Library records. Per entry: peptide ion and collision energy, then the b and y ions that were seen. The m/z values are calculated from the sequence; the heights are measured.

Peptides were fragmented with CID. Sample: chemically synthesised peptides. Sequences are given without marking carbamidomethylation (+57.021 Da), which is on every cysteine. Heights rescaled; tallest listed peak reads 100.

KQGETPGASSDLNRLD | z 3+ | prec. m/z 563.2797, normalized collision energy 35
    247.129 = 8 <y2>
    315.682 = 3 <y5^2+>
    373.196 = 1 <y6^2+>
    385.196 = 11 <b8^2+>
    403.230 = 6 <y3>
    416.712 = 7 <y7^2+>
    428.712 = 16 <b9^2+>
    443.225 = 4 <b4>
    460.228 = 9 <y8^2+>
    472.228 = 14 <b10^2+>
    495.746 = 2 <y9^2+>
    517.273 = 27 <y4>
    529.741 = 33 <b11^2+>
    544.273 = 8 <b5>
    572.783 = 7 <y11^2+>
    586.283 = 17 <b12^2+>
    623.307 = 4 <y12^2+>
    630.357 = 20 <y5>
    641.325 = 2 <b6>
    643.305 = 10 <b13^2+>
    698.347 = 4 <b7>
    716.339 = 1 <y14^2+>
    721.355 = 100 <b14^2+>
    745.384 = 17 <y6>
    769.384 = 19 <b8>
    777.897 = 100 <b15^2+>
    780.368 = 4 <y15^2+>
    832.416 = 10 <y7>
    856.416 = 5 <b9>
    919.448 = 5 <y8>
    1058.475 = 1 <b11>

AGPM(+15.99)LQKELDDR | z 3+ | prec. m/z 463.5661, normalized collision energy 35
    175.119 = 9 <y1>
    259.632 = 20 <y4^2+>
    290.146 = 43 <y2>
    371.699 = 5 <b7^2+>
    373.154 = 7 <b4>
    388.201 = 25 <y6^2+>
    405.173 = 36 <y3>
    436.221 = 18 <b8^2+>
    452.230 = 11 <y7^2+>
    486.238 = 18 <b5>
    492.763 = 11 <b9^2+>
    508.772 = 7 <y8^2+>
    518.257 = 27 <y4>
    550.276 = 39 <b10^2+>
    582.290 = 11 <y9^2+>
    607.790 = 7 <b11^2+>
    614.297 = 20 <b6>
    630.816 = 100 <y10^2+>
    647.299 = 18 <y5>
    659.327 = 25 <y11^2+>
    742.392 = 5 <b7>
    871.434 = 2 <b8>

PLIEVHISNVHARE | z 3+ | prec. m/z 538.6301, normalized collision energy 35
    211.144 = 9 <b2>
    256.632 = 2 <y4^2+>
    304.162 = 2 <y2>
    324.228 = 3 <b3>
    345.203 = 5 <b6^2+>
    363.188 = 1 <y6^2+>
    375.199 = 4 <y3>
    401.745 = 3 <b7^2+>
    406.704 = 3 <y7^2+>
    445.261 = 4 <b8^2+>
    453.271 = 5 <b4>
    463.246 = 10 <y8^2+>
    502.282 = 4 <b9^2+>
    512.258 = 15 <y4>
    531.776 = 3 <y9^2+>
    551.816 = 2 <b10^2+>
    552.339 = 3 <b5>
    581.310 = 12 <y10^2+>
    611.326 = 5 <y5>
    620.346 = 4 <b11^2+>
    645.831 = 24 <y11^2+>
    655.864 = 2 <b12^2+>
    689.398 = 6 <b6>
    702.373 = 100 <y12^2+>
    725.369 = 7 <y6>
    733.915 = 19 <b13^2+>
    758.915 = 22 <y13^2+>
    802.482 = 3 <b7>
    812.401 = 16 <y7>
    925.485 = 5 <y8>
    1062.544 = 1 <y9>

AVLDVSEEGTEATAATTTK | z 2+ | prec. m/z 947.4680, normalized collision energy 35
    284.197 = 2 <b3>
    349.208 = 5 <y3>
    399.224 = 13 <b4>
    450.256 = 13 <y4>
    498.292 = 21 <b5>
    521.293 = 19 <y5>
    526.267 = 1 <y11^2+>
    585.324 = 13 <b6>
    590.788 = 1 <y12^2+>
    592.330 = 22 <y6>
    693.378 = 20 <y7>
    698.826 = 8 <y14^2+>
    714.367 = 15 <b7>
    748.360 = 18 <y15^2+>
    764.415 = 39 <y8>
    805.873 = 13 <y16^2+>
    843.409 = 26 <b8>
    862.415 = 42 <y17^2+>
    893.457 = 97 <y9>
    900.431 = 27 <b9>
    911.949 = 27 <y18^2+>
    994.505 = 34 <y10>
    1001.479 = 15 <b10>
    1051.527 = 63 <y11>
    1130.521 = 11 <b11>
    1180.569 = 66 <y12>
    1201.558 = 14 <b12>
    1302.606 = 17 <b13>
    1309.612 = 40 <y13>
    1373.643 = 14 <b14>
    1396.644 = 100 <y14>
    1444.680 = 21 <b15>
    1495.712 = 10 <y15>
    1545.728 = 17 <b16>
    1610.739 = 8 <y16>
    1646.776 = 3 <b17>
    1747.823 = 3 <b18>

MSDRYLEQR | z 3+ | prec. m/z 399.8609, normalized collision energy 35
    219.080 = 3 <b2>
    303.178 = 3 <y2>
    383.681 = 16 <b6^2+>
    432.220 = 7 <y3>
    432.738 = 2 <y6^2+>
    448.203 = 1 <b7^2+>
    490.208 = 18 <b4>
    533.767 = 100 <y8^2+>

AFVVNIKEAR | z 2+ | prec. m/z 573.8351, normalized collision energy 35
    175.119 = 15 <y1>
    219.113 = 41 <b2>
    246.156 = 58 <y2>
    318.181 = 46 <b3>
    365.714 = 5 <y6^2+>
    375.199 = 36 <y3>
    386.739 = 6 <b7^2+>
    415.248 = 50 <y7^2+>
    417.250 = 12 <b4>
    451.261 = 7 <b8^2+>
    464.782 = 100 <y8^2+>
    486.779 = 16 <b9^2+>
    503.294 = 48 <y4>
    531.293 = 19 <b5>
    538.317 = 38 <y9^2+>
    616.378 = 46 <y5>
    644.377 = 26 <b6>
    730.421 = 85 <y6>
    772.472 = 7 <b7>
    829.489 = 62 <y7>
    901.514 = 48 <b8>
    928.557 = 29 <y8>
    972.551 = 22 <b9>

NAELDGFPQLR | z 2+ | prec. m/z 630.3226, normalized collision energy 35
    186.087 = 6 <b2>
    288.203 = 14 <y2>
    315.130 = 19 <b3>
    359.206 = 2 <y6^2+>
    416.262 = 4 <y3>
    428.214 = 20 <b4>
    473.261 = 4 <y8^2+>
    513.314 = 100 <y4>
    537.783 = 17 <y9^2+>
    543.241 = 22 <b5>
    573.301 = 23 <y10^2+>
    600.262 = 11 <b6>
    660.383 = 15 <y5>
    717.404 = 36 <y6>
    747.331 = 50 <b7>
    832.431 = 46 <y7>
    844.384 = 5 <b8>
    945.515 = 42 <y8>
    972.442 = 1 <b9>
    1074.558 = 18 <y9>
    1085.526 = 8 <b10>

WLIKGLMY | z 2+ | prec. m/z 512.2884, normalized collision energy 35
    182.081 = 33 <y1>
    299.689 = 2 <b5^2+>
    300.171 = 42 <b2>
    313.122 = 14 <y2>
    413.255 = 12 <b3>
    421.751 = 18 <b7^2+>
    426.206 = 1 <y3>
    483.227 = 7 <y4>
    541.350 = 2 <b4>
    611.322 = 15 <y5>
    711.455 = 20 <b6>
    724.406 = 100 <y6>
    837.490 = 6 <y7>
    842.496 = 82 <b7>